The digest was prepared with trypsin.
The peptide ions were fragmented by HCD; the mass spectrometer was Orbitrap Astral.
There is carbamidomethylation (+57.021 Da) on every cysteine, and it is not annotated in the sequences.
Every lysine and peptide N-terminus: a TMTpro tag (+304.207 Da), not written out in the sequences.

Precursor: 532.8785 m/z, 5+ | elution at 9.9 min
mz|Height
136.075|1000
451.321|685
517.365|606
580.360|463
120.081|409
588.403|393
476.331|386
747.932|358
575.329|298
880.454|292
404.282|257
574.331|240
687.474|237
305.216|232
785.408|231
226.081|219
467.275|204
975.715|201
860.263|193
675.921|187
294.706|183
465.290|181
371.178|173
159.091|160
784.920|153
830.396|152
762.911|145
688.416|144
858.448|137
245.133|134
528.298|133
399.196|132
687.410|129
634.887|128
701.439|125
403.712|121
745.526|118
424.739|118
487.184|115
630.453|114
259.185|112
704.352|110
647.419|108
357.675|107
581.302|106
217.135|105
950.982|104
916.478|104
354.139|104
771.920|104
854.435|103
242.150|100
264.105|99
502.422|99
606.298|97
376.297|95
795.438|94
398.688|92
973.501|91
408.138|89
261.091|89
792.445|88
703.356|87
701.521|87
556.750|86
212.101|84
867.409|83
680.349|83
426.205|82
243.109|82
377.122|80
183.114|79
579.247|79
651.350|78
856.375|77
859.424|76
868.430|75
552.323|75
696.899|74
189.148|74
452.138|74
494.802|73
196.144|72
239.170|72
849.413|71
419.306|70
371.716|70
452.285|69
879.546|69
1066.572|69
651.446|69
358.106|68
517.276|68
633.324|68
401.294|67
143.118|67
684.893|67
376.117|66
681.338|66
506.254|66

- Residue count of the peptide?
  17 residues in total.

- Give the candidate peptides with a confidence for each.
  VLAVNQENEQLMEDYEK
Posterior probability: 0.99

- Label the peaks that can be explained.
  {"136.075": "imm(Y)", "305.216": "cleaved tag", "358.106": "int MED-H2O", "376.117": "int MED", "404.282": "b1", "408.138": "int EDY", "451.321": "y1", "517.365": "b2", "580.360": "y2", "588.403": "b3", "680.349": "y8++", "687.474": "b4", "858.448": "y4"}

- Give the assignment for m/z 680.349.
  What appears at m/z 680.349 is y8++, namely the last 8 residues (QLMEDYEK), charge 2+.

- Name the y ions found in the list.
  y1, y2, y4 and y8.